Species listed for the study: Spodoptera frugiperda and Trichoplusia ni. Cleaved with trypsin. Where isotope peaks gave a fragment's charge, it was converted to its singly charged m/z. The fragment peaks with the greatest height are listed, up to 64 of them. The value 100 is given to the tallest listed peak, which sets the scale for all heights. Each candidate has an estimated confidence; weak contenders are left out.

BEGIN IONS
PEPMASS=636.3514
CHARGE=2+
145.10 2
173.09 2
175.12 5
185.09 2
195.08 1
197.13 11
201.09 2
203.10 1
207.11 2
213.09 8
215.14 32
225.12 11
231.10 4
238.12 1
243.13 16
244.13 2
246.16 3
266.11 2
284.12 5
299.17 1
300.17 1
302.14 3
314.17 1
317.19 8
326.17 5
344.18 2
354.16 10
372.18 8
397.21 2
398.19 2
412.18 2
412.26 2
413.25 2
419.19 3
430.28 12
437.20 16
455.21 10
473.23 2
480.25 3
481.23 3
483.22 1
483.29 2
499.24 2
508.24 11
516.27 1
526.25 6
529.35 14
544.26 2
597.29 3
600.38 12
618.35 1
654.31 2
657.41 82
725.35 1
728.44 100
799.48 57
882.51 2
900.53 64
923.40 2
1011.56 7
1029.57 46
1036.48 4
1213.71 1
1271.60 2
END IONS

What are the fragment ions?
175.12 y_1+ +R
246.16 y_2+ +A
317.19 y_3+ +A
430.28 y_4+ +L
529.35 y_5+ +V
600.38 y_6+ +A
657.41 y_7+ +G
728.44 y_8+ +A
799.48 y_9+ +A
900.53 y_10+ +T
1029.57 y_11+ +E
243.13 b_2+ +EL
372.18 b_3+ +E
473.23 b_4+ +T
544.26 b_5+ +A
300.17 y_3-NH3+
413.25 y_4-NH3+
882.51 y_10-H2O+
1011.56 y_11-H2O+
225.12 b_2-H2O+
354.16 b_3-H2O+
455.21 b_4-H2O+
526.25 b_5-H2O+
597.29 b_6-H2O+
654.31 b_7-H2O+
725.35 b_8-H2O+
215.14 a_2+
344.18 a_3+
516.27 a_5+
145.10 int(TA-CO)
173.09 int(TA)
203.10 int(ET-CO)
213.09 int(ET-H2O)
231.10 int(ET)
284.12 int(ETA-H2O)
299.17 int(AGAV)
302.14 int(ETA)

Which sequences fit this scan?
ELETAAGAVLAAR [99%]